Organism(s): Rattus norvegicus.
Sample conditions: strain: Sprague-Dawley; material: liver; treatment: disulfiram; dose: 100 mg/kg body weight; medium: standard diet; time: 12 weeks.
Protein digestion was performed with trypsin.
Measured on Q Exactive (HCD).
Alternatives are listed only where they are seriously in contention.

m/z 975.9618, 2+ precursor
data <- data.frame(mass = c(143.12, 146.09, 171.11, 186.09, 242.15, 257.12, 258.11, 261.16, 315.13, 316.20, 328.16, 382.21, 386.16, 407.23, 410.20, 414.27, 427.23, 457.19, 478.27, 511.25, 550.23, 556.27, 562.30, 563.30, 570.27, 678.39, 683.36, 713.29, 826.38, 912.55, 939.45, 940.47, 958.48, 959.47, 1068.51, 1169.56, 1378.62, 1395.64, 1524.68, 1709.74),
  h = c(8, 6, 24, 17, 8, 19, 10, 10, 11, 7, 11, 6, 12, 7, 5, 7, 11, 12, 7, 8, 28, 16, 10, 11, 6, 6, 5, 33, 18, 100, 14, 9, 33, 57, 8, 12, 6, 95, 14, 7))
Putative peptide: VAAGQEPETELLYC(+57.02)ENK, probability 99%
Modifications: carbamidomethylation on C14 | Elemental formula: C83H131N21O31S | Theoretical neutral mass: 1949.9041 Da | Precursor mass error: +2.6 ppm | Backbone bonds with an ion: 11 of 16 | Species: Rattus norvegicus | Observed mass: 1949.909 Da | Order not shown by the fragments: V1-A2, G4-Q5, P7-E8, C14-E15, N16-K17
Labelled peaks:
| m/z | ion |
|---|---|
| 143.12 | a2+ |
| 171.11 | b2+ |
| 186.09 | internal-GQ |
| 242.15 | b3+ |
| 257.12 | internal-AGQ |
| 258.11 | internal-QE |
| 261.16 | y2+ |
| 315.13 | internal-GQE |
| 328.16 | internal-AAGQ |
| 410.20 | b5-NH3+ |
| 427.23 | b5+ |
| 457.19 | internal-EPET |
| 550.23 | y4+ |
| 556.27 | b6+ |
| 570.27 | internal-PETEL |
| 713.29 | y5+ |
| 826.38 | y6+ |
| 939.45 | y7+ |
| 1068.51 | y8+ |
| 1169.56 | y9+ |
| 1378.62 | y11-NH3+ |
| 1395.64 | y11+ |
| 1524.68 | y12+ |
| 1709.74 | y14+ |